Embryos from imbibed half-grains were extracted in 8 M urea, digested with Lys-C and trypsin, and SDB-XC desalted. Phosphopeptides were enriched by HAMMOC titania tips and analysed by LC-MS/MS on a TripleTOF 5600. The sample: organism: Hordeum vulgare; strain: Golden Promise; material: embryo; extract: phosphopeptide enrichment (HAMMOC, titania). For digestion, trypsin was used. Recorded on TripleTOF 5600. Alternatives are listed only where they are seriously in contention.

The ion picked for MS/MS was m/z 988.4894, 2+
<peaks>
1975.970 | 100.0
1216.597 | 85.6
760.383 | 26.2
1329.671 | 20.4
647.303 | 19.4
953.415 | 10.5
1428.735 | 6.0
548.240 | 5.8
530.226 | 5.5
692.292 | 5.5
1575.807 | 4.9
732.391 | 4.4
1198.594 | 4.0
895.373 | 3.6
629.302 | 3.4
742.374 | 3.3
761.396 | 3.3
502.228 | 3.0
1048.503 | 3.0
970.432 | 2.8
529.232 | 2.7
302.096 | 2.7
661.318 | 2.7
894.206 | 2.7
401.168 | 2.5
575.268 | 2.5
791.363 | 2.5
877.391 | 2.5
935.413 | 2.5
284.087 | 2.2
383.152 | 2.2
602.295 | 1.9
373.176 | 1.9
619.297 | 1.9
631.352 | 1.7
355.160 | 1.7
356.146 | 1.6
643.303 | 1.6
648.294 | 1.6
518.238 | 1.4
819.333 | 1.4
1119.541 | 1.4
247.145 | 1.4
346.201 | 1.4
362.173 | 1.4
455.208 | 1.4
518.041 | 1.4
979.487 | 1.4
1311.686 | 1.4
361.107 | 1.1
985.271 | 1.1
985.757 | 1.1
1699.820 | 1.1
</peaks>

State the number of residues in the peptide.
Peptide length = 19 residues.

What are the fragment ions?
529.232 y5 | 692.292 y6 | 791.363 y7 | 1048.503 y10 | 1119.541 y11 | 1216.597 y12 | 1329.671 y13 | 1428.735 y14 | 1575.807 y15 | 302.096 b3 | 401.168 b4 | 548.240 b5 | 647.303 b6 | 760.383 b7 | 1198.594 y12-H2O | 1311.686 y13-H2O | 284.087 b3-H2O | 383.152 b4-H2O | 530.226 b5-H2O | 629.302 b6-H2O | 742.374 b7-H2O | 732.391 a7 | 979.487 precursor-H2O²⁺ | 1975.970 precursor

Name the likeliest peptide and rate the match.
EGDVFVIPAGSIVYSANTH
Conf.: 99%
Could also be: none

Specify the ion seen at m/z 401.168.
The ion at m/z 401.168 is b4, corresponding to the first 4 residues (EGDV), charge 1+.

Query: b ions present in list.
b3, b4, b5, b6 and b7.